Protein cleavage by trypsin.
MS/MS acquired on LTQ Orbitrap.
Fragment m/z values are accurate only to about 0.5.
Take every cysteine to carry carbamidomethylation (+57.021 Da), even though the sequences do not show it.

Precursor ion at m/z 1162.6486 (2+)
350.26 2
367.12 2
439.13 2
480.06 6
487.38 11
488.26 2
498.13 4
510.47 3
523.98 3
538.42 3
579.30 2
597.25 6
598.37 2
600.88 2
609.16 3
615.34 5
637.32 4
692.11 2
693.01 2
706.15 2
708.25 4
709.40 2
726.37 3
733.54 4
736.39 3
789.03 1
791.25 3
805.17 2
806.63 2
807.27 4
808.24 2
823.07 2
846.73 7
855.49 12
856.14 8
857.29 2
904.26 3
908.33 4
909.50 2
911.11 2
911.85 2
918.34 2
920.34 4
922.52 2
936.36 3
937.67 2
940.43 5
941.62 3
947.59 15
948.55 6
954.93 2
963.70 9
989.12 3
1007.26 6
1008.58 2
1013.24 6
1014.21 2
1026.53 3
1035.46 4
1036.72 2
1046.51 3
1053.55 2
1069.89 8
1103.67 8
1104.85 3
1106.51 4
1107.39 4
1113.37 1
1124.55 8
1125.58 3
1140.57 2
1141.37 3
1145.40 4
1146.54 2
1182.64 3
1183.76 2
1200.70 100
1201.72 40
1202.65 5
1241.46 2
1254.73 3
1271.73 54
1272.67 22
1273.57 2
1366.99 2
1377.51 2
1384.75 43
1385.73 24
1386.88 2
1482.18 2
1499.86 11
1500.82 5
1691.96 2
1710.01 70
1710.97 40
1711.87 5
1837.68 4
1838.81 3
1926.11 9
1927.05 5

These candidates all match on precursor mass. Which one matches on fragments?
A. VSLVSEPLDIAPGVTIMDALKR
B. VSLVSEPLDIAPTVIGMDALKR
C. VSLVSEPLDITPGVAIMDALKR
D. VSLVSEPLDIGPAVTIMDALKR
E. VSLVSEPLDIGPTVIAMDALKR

Choose A, VSLVSEPLDIAPGVTIMDALKR. Counting the matched b and y ions gives 27 for A, 24 for B, 21 for C, 24 for D and 20 for E.

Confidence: almost certain, 99%
Peaks accounted for: 487.38 is y4, 488.26 is y4 M+1, 615.34 is b6, 733.54 is y6, 855.49 is y16++, 922.52 is b9-H2O, 940.43 is b9, 941.62 is b9 M+1, 947.59 is y8, 948.55 is y8 M+1, 963.70 is y18++, 1013.24 is y19++, 1046.51 is y9, 1053.55 is b10, 1103.67 is y10, 1104.85 is y10 M+1, 1124.55 is b11, 1125.58 is b11 M+1, 1182.64 is y11-H2O, 1200.70 is y11, 1201.72 is y11 M+1, 1254.73 is y12-NH3, 1271.73 is y12, 1272.67 is y12 M+1, 1384.75 is y13, 1385.73 is y13 M+1, 1499.86 is y14, 1500.82 is y14 M+1, 1691.96 is y16-H2O, 1710.01 is y16, 1710.97 is y16 M+1, 1926.11 is y18, 1927.05 is y18 M+1